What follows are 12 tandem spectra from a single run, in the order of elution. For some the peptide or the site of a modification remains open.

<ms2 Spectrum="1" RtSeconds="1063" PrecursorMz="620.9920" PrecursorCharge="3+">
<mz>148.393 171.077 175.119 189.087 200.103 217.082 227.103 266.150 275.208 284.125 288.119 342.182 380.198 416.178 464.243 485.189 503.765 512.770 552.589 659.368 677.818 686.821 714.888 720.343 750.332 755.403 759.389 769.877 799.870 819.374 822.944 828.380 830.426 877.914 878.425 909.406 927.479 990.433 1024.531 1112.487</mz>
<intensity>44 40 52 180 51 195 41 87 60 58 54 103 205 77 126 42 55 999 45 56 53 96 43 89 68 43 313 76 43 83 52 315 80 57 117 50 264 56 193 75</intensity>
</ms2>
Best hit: SEAQQPVHTKPLSPDAR
Confidence in the match: 90%
Precursor neutral mass: 1859.954 Da
Interpreted peaks: 175.119 = y(1); 189.087 = a(2); 217.082 = b(2); 288.119 = b(3); 416.178 = b(4); 659.368 = y(12)++; 714.888 = y(13)-NH3++; 755.403 = y(7); 822.944 = y(15)++

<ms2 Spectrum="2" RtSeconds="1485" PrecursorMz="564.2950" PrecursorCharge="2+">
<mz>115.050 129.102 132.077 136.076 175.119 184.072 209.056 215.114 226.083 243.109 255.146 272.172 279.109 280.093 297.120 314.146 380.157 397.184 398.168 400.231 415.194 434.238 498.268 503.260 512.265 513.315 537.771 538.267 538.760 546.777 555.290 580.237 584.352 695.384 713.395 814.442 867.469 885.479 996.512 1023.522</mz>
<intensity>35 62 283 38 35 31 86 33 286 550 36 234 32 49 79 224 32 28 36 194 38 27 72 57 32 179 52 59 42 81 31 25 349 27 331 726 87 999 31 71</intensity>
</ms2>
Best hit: NQATEAIQPR
Confidence in the match: 99%
Precursor neutral mass: 1126.575 Da
Interpreted peaks: 175.119 = y(1); 215.114 = a(2); 226.083 = b(2)-NH3; 243.109 = b(2); 255.146 = y(2)-NH3; 272.172 = y(2); 297.120 = b(3)-NH3; 314.146 = b(3); 397.184 = b(4)-H2O; 398.168 = b(4)-NH3; 400.231 = y(3); 415.194 = b(4); 434.238 = y(8)-H2O++; 498.268 = y(9)-H2O++; 513.315 = y(4); 555.290 = prec-H2O++; 584.352 = y(5); 695.384 = y(6)-H2O; 713.395 = y(6); 814.442 = y(7); 867.469 = y(8)-H2O; 885.479 = y(8); 996.512 = y(9)-NH3

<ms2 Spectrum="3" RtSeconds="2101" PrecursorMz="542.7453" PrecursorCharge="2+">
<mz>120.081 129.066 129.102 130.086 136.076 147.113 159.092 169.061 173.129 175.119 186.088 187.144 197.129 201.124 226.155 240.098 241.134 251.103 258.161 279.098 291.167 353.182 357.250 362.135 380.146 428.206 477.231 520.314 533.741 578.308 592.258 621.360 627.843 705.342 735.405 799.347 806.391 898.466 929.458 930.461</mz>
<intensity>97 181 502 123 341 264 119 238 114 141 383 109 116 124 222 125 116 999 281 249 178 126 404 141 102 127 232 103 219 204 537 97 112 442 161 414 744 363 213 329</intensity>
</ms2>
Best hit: DYTLDGESGK
Confidence in the match: 99%
Precursor neutral mass: 1083.476 Da
Interpreted peaks: 129.102 = y(1)-H2O; 130.086 = y(1)-NH3; 136.076 = imm(Y); 147.113 = y(1); 251.103 = a(2); 279.098 = b(2); 291.167 = y(3); 362.135 = b(3)-H2O; 380.146 = b(3); 477.231 = y(5); 533.741 = prec-H2O++; 592.258 = y(6); 705.342 = y(7); 806.391 = y(8)
Probable co-eluting peptide: GQYNTYPIK [z=2] - 186.088 = b(2); 357.250 = y(3); 520.314 = y(4); 621.360 = y(5); 735.405 = y(6); 898.466 = y(7)

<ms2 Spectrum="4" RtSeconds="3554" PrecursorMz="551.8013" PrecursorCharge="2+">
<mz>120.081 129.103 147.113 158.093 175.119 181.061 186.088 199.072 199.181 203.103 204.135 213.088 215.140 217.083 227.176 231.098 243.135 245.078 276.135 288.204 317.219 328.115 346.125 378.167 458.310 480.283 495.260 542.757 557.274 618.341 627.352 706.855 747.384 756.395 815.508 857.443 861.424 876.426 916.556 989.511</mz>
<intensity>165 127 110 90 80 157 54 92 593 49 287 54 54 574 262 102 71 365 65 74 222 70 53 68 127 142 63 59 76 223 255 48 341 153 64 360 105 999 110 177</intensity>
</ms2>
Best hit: LLEEC[+57.0215]GLLR
Confidence in the match: 99%
Precursor neutral mass: 1101.588 Da
Interpreted peaks: 158.093 = y(1)-NH3; 175.119 = y(1); 199.181 = a(2); 215.140 = int(LE-CO); 227.176 = b(2); 243.135 = int(LE); 288.204 = y(2); 458.310 = y(4); 495.260 = y(8)++; 618.341 = y(5); 747.384 = y(6); 876.426 = y(7); 989.511 = y(8)
Probable co-eluting peptide: DETEFYLGK [z=2] - 147.113 = y(1); 204.135 = y(2); 245.078 = b(2); 317.219 = y(3); 346.125 = b(3); 480.283 = y(4); 627.352 = y(5); 756.395 = y(6); 857.443 = y(7)

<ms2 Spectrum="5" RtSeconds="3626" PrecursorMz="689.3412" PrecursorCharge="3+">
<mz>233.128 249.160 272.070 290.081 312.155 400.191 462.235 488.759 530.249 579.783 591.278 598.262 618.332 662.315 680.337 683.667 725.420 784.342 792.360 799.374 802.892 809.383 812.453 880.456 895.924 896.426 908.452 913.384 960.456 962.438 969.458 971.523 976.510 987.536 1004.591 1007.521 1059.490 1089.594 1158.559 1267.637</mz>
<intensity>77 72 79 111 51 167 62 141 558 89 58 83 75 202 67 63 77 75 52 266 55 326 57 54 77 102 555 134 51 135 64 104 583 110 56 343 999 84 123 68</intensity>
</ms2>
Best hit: KFFQEEVVPYHAEWEK
Confidence in the match: 99%
Precursor neutral mass: 2065.002 Da
Interpreted peaks: 400.191 = y(6)++; 462.235 = y(3); 530.249 = y(8)++; 579.783 = y(9)++; 591.278 = y(4); 598.262 = int(PYHAE); 662.315 = y(5); 680.337 = b(5); 683.667 = prec-NH3+++; 784.342 = int(PYHAEW); 792.360 = b(6)-NH3; 799.374 = y(6); 802.892 = b(13)++; 809.383 = b(6); 880.456 = a(7); 895.924 = b(14)++; 896.426 = b(14)++ isotope; 908.452 = b(7); 960.456 = b(15)++; 962.438 = y(7); 969.458 = y(15)++; 1007.521 = b(8); 1059.490 = y(8); 1158.559 = y(9); 1267.637 = b(10)

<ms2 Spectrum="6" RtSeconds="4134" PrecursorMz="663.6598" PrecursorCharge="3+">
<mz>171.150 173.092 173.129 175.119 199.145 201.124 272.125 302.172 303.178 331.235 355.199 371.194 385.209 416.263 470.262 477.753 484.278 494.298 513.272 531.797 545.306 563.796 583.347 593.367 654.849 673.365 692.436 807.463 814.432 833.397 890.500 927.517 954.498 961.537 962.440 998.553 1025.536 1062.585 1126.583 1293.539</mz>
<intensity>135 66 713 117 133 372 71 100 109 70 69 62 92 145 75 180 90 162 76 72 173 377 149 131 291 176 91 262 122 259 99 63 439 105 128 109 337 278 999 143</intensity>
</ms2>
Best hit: VVIDGVISDEEC[+57.0215]QELQR
Confidence in the match: 99%
Precursor neutral mass: 1987.958 Da
Interpreted peaks: 171.150 = a(2); 175.119 = y(1); 199.145 = b(2); 272.125 = int(DGV); 303.178 = y(2); 371.194 = int(QEL); 385.209 = int(VIDG); 416.263 = y(3); 484.278 = b(5); 545.306 = y(4); 583.347 = b(6); 673.365 = y(5); 833.397 = y(6); 962.440 = y(7); 1293.539 = y(10)

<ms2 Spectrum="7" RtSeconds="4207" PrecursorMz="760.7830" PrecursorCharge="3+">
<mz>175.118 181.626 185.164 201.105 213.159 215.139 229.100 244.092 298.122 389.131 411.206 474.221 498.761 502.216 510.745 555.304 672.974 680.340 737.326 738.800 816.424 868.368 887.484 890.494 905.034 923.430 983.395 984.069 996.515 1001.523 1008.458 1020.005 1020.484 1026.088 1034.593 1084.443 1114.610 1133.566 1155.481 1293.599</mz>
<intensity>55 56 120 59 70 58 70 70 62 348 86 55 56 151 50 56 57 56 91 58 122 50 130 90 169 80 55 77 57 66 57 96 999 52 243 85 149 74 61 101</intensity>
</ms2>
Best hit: VLTGTPLRPGVSIVSGNTVLATK
Confidence in the match: 60%
Precursor neutral mass: 2279.327 Da
Interpreted peaks: 185.164 = a(2); 213.159 = b(2); 890.494 = y(9); 905.034 = y(18)++; 984.069 = y(20)++; 1026.088 = y(21)-NH3++; 1034.593 = y(21)++

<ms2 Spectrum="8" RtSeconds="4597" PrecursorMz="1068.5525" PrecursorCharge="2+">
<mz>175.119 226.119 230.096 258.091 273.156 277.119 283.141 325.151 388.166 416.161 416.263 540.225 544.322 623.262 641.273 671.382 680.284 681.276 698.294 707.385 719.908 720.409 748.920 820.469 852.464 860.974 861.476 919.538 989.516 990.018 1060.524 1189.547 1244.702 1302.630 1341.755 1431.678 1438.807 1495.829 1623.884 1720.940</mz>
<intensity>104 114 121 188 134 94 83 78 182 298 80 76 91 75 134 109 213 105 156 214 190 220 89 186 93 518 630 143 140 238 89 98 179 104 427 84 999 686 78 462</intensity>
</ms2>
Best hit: TGPC[+57.0215]PQGPPPEVVIYQQLR
Confidence in the match: 99%
Precursor neutral mass: 2135.090 Da
Interpreted peaks: 175.119 = y(1); 226.119 = int(PQ); 230.096 = int(PC[+57.0215]-CO); 258.091 = int(PC[+57.0215]); 283.141 = int(PQG); 388.166 = a(4); 416.161 = b(4); 416.263 = y(3); 540.225 = int(PC[+57.0215]PQG); 544.322 = y(4); 623.262 = b(6)-H2O; 641.273 = b(6); 671.382 = y(11)++; 680.284 = b(7)-H2O; 698.294 = b(7); 707.385 = y(5); 719.908 = y(12)++; 720.409 = y(12)++ isotope; 820.469 = y(6); 852.464 = y(15)-NH3++; 860.974 = y(15)++; 861.476 = y(15)++ isotope; 919.538 = y(7); 989.516 = y(17)++; 990.018 = y(17)++ isotope; 1244.702 = y(10); 1341.755 = y(11); 1438.807 = y(12); 1495.829 = y(13); 1623.884 = y(14); 1720.940 = y(15)

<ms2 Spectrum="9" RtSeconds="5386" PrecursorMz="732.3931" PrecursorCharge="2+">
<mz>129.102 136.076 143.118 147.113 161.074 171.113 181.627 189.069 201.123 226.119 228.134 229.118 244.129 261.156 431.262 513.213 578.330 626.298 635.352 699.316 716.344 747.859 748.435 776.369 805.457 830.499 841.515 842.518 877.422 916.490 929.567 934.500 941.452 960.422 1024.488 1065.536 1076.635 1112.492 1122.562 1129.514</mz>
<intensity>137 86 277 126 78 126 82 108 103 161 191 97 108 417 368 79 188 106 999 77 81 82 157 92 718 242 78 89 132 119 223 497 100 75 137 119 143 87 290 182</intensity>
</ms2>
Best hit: GNDTFVTLNEILK
Confidence in the match: 90%
Precursor neutral mass: 1462.772 Da
Interpreted peaks: 129.102 = y(1)-H2O; 147.113 = y(1); 830.499 = y(7); 929.567 = y(8); 1076.635 = y(9)
Probable co-eluting peptide: GIGMGNLGPAGM[+15.9949]GMEGIGFGINK [z=3] - 171.113 = b(2); 228.134 = b(3); 261.156 = y(2); 431.262 = y(4); 578.330 = y(5); 635.352 = y(6); 748.435 = y(7); 805.457 = y(8); 934.500 = y(9); 1065.536 = y(10); 1122.562 = y(11); 1129.514 = b(13)

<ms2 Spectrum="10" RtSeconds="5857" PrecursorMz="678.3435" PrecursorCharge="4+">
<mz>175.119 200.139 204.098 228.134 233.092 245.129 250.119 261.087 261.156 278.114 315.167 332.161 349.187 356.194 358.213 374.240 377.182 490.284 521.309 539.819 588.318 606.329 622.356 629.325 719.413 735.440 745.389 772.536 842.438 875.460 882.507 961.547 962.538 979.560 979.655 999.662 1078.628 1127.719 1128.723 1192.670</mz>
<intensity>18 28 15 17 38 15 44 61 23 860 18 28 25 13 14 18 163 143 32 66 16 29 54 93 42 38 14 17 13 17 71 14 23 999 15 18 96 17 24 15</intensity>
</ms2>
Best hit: EKPYFPIPEDYTFIQNVPLEDR
Confidence in the match: 60%
Precursor neutral mass: 2709.345 Da
Interpreted peaks: 175.119 = y(1); 315.167 = y(5)++; 629.325 = y(5); 842.438 = y(7); 875.460 = b(7)
Probable co-eluting peptide: YNVPFLTFINK [z=2] - 261.156 = y(2); 278.114 = b(2); 374.240 = y(3); 377.182 = b(3); 521.309 = y(4); 622.356 = y(5); 735.440 = y(6); 882.507 = y(7); 979.560 = y(8); 1078.628 = y(9); 1192.670 = y(10)

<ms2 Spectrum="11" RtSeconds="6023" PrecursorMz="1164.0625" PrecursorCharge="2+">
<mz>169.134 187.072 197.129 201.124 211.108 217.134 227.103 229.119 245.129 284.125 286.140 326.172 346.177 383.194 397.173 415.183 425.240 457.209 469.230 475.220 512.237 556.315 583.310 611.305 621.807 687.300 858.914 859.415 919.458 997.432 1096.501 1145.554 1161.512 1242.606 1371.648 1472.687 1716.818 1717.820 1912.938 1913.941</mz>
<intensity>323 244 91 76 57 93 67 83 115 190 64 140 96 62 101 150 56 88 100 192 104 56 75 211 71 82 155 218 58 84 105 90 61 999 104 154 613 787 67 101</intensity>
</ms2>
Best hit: EVGEPVPFTEPPESFEFYVK
Confidence in the match: 99%
Precursor neutral mass: 2326.110 Da
Interpreted peaks: 169.134 = int(PV-CO); 187.072 = int(GE); 197.129 = int(PV); 201.124 = a(2); 211.108 = b(2)-H2O; 217.134 = int(PF-CO); 227.103 = int(EP); 229.119 = b(2); 245.129 = int(PF); 284.125 = int(GEP); 286.140 = b(3); 326.172 = int(EPV); 346.177 = int(PFT); 383.194 = int(VGEP); 397.173 = b(4)-H2O; 415.183 = b(4); 475.220 = int(PFTE); 512.237 = b(5); 556.315 = y(4); 583.310 = a(6); 611.305 = b(6); 621.807 = y(10)++; 687.300 = int(PPESFE); 858.914 = y(14)++; 859.415 = y(14)++ isotope; 919.458 = y(7); 1145.554 = y(9); 1242.606 = y(10); 1371.648 = y(11); 1472.687 = y(12); 1716.818 = y(14); 1717.820 = y(14) isotope; 1912.938 = y(16); 1913.941 = y(16) isotope

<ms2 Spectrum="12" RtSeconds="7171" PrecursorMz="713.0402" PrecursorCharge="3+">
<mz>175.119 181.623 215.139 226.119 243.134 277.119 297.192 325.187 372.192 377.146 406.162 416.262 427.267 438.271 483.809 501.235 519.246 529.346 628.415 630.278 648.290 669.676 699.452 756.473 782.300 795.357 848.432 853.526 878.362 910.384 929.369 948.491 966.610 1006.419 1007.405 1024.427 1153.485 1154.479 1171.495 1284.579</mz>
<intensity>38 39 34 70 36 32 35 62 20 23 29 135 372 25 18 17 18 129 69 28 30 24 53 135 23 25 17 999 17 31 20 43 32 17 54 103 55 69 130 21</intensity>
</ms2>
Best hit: ELFEEFDNFLPGAVIGIAR
Confidence in the match: 99%
Precursor neutral mass: 2136.099 Da
Interpreted peaks: 175.119 = y(1); 215.139 = a(2); 226.119 = int(PGA); 243.134 = b(2); 277.119 = int(FE); 325.187 = int(PGAV); 372.192 = b(3)-H2O; 377.146 = int(FDN); 406.162 = int(FEE); 416.262 = y(4); 427.267 = y(9)++; 438.271 = int(PGAVI); 483.809 = y(10)++; 501.235 = b(4)-H2O; 519.246 = b(4); 529.346 = y(5); 628.415 = y(6); 630.278 = b(5)-H2O; 648.290 = b(5); 699.452 = y(7); 756.473 = y(8); 795.357 = b(6); 853.526 = y(9); 910.384 = b(7); 966.610 = y(10); 1006.419 = b(8)-H2O; 1007.405 = b(8)-NH3; 1024.427 = b(8); 1153.485 = b(9)-H2O; 1154.479 = b(9)-NH3; 1171.495 = b(9); 1284.579 = b(10)

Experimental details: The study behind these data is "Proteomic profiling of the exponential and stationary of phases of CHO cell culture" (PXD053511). In terms of species, the sample is from Cricetulus griseus. Cleavage enzyme: trypsin. Recorded with HCD fragmentation (instrument: Orbitrap Eclipse).